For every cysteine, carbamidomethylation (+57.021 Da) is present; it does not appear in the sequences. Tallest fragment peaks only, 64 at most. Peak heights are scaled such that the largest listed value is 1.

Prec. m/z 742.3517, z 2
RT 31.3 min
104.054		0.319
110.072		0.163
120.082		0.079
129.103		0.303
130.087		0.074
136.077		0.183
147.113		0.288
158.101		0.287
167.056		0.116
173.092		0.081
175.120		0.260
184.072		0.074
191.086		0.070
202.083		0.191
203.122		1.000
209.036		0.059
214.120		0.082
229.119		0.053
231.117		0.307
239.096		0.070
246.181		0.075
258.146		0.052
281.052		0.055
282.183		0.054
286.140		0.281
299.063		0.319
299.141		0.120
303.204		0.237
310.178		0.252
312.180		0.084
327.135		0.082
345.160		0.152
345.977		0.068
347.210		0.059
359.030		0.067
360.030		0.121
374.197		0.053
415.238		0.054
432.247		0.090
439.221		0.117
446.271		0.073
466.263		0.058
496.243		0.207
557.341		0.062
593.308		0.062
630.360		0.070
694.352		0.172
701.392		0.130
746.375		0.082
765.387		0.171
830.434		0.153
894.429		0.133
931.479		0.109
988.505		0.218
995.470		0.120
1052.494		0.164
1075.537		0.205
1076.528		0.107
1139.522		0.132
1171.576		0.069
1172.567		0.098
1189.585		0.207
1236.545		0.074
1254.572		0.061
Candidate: MVNSGTEATM[Oxidation]SAIR (0.99)
PTMs: oxidation on M10 | Theoretical neutral mass: 1482.6807 Da | Intensity explained: 43% | Cleavages seen: 10 of 13 | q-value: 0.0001 | Order not fixed by the main ion series: M1-V2, S11-I13
Fragment annotation: y1 (175.12), y4 (446.27), y5 (593.31), y6 (694.35), y7 (765.39), y8 (894.43), y9 (995.47), y10 (1052.49), y11 (1139.52), b2 (231.12), b3 (345.16), y7-CH4SO (701.39), y7-H2O 2+ (374.20), y8-CH4SO (830.43), y9-CH4SO (931.48), y10-CH4SO (988.51), y11-CH4SO (1075.54), y12-NH3 (1236.55), a2 (203.12), imm(M) (104.05)

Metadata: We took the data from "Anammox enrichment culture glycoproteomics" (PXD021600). Species listed for the study: Candidatus Kuenenia stuttgartensis and Candidatus Brocadia sapporoensis. Recorded for this sample: material: enrichment culture biomass. Enzymatic digestion was performed using trypsin. Run on Q Exactive, fragmented with HCD.